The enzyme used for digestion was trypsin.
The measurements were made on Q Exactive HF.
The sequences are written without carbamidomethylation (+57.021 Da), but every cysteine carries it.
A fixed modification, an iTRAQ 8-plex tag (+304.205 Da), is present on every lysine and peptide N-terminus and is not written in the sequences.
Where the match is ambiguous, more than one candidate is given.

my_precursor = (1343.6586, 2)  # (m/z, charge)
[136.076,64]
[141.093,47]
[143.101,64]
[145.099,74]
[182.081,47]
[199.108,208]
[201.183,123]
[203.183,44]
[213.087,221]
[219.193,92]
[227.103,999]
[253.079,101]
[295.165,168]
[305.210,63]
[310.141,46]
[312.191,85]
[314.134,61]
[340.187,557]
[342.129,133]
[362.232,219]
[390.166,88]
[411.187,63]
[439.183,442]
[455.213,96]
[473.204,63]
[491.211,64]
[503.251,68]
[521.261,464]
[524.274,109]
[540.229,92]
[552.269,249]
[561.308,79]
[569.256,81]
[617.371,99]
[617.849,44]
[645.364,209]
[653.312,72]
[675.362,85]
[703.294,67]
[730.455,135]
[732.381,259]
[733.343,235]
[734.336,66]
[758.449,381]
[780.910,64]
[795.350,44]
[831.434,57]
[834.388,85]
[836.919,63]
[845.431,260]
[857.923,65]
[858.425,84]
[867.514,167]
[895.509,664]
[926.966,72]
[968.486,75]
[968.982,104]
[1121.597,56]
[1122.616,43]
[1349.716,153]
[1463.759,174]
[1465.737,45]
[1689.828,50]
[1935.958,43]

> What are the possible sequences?
GPWIHPEIDNPEYTPDPEIY (99%)

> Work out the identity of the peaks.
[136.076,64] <imm(Y)>
[141.093,47] <?>
[143.101,64] <?>
[145.099,74] <?>
[182.081,47] <y1>
[199.108,208] <TP internal>
[201.183,123] <?>
[203.183,44] <?>
[213.087,221] <PD internal>
[219.193,92] <?>
[227.103,999] <PE internal>
[253.079,101] <?>
[295.165,168] <y2>
[305.210,63] <tag ion>
[310.141,46] <PDP internal>
[312.191,85] <?>
[314.134,61] <TPD internal>
[340.187,557] <PEI internal>
[342.129,133] <DPE internal>
[362.232,219] <b1>
[390.166,88] <PEY internal>
[411.187,63] <TPDP internal>
[439.183,442] <PDPE internal>
[455.213,96] <PEID internal>
[473.204,63] <?>
[491.211,64] <PEYT internal>
[503.251,68] <y4-H2O>
[521.261,464] <y4>
[524.274,109] <?>
[540.229,92] <?>
[552.269,249] <PDPEI internal>
[561.308,79] <?>
[569.256,81] <PEIDN internal>
[617.371,99] <a3>
[617.849,44] <?>
[645.364,209] <b3>
[653.312,72] <?>
[675.362,85] <?>
[703.294,67] <PEYTPD internal>
[730.455,135] <a4>
[732.381,259] <b10++>
[733.343,235] <y6>
[734.336,66] <?>
[758.449,381] <b4>
[780.910,64] <b11++>
[795.350,44] <?>
[831.434,57] <?>
[834.388,85] <y7>
[836.919,63] <b12-NH3++>
[845.431,260] <b12++>
[857.923,65] <?>
[858.425,84] <?>
[867.514,167] <a5>
[895.509,664] <b5>
[926.966,72] <b13++>
[968.486,75] <b14-H2O++>
[968.982,104] <b14-NH3++>
[1121.597,56] <b7>
[1122.616,43] <?>
[1349.716,153] <b9>
[1463.759,174] <b10>
[1465.737,45] <?>
[1689.828,50] <?>
[1935.958,43] <b14-H2O>

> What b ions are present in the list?
b1, b3, b4, b5, b7, b9, b10, b11, b12 and b13.